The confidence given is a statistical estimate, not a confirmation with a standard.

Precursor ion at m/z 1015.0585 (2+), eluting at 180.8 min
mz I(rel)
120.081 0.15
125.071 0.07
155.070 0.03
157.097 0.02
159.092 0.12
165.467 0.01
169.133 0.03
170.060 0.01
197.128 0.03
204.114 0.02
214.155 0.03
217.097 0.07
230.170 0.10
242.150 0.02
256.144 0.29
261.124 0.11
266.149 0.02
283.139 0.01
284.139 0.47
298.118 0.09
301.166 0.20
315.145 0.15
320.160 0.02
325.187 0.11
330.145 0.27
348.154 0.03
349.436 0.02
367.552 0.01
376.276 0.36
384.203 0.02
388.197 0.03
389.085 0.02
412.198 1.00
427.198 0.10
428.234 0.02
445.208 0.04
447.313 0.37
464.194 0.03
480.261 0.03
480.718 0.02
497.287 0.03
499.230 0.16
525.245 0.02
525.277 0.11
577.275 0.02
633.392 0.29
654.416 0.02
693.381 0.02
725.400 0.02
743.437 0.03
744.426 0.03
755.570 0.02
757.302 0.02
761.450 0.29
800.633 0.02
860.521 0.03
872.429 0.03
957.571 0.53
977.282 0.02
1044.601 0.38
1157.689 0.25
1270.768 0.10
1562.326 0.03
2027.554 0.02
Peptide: (ac)-AFSPWQILSPVQWAK(tmt)
P(correct): 99%
Modifications: acetylation on the N-terminus and a TMT 6/10/11-plex tag on K15
Calculated monoisotopic mass: 2028.1036 Da
Bond coverage: 12 of 14
Taxon: Homo sapiens
Order not shown by the fragments: A1-F2, W5-Q6
Fragment matches: immonium F = 120.08, immonium W = 159.09, internal PV-CO = 169.13, internal PV = 197.13, internal QI-CO = 214.16, cleaved tag = 230.17, internal QI = 242.15, internal PW-CO = 256.14, b2 = 261.12, internal PW = 284.14, internal WQ = 315.15, a3 = 320.16, internal PVQ = 325.19, b3-H2O = 330.15, b3 = 348.15, y1 = 376.28, internal PWQ = 412.20, b4-H2O = 427.20, b4 = 445.21, y2 = 447.31, internal SPWQ = 499.23, y3 = 633.39, internal PWQILS = 725.40, y4-H2O = 743.44, y4-NH3 = 744.43, y4 = 761.45, y5 = 860.52, b7 = 872.43, y6 = 957.57, y7 = 1044.60, y8 = 1157.69, y9 = 1270.77

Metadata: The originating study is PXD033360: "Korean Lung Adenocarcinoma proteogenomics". Sample organism: Homo sapiens. Experimental condition: material: lung tissue; clinical group: never-smoker lung adenocarcinoma without EGFR or ALK alteration; extract: tryptic peptides, high-pH reversed-phase fraction, global proteome; fraction: 3. Proteins were cut into peptides with trypsin. Fragmentation by HCD; spectra measured on Q Exactive.